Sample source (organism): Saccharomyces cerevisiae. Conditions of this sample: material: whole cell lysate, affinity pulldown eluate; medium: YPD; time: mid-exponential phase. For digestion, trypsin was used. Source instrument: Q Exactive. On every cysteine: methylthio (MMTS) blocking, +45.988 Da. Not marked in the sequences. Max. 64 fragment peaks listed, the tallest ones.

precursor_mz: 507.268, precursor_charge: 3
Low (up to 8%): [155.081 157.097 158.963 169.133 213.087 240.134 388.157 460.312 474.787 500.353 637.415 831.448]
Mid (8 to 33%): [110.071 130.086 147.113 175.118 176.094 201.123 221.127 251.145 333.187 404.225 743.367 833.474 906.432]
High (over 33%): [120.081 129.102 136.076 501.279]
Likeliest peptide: YHSLIEYLPAASR, 0.99
Mods: none; Elemental formula: C70H106N18O20; Monoisotopic mass: 1518.7831 Da; Matched intensity: 58%; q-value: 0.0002; Residues whose order the peaks leave open: Y1-S3, L4-E6, A11-S12
Peaks accounted for: imm. H = 110.071; imm. Y = 136.076; y1 = 175.118; int SL = 201.123; int PAA = 240.134; y5++ = 251.145; y3 = 333.187; b3 = 388.157; y4 = 404.225; y5 = 501.279; b6 = 743.367; b7 = 906.432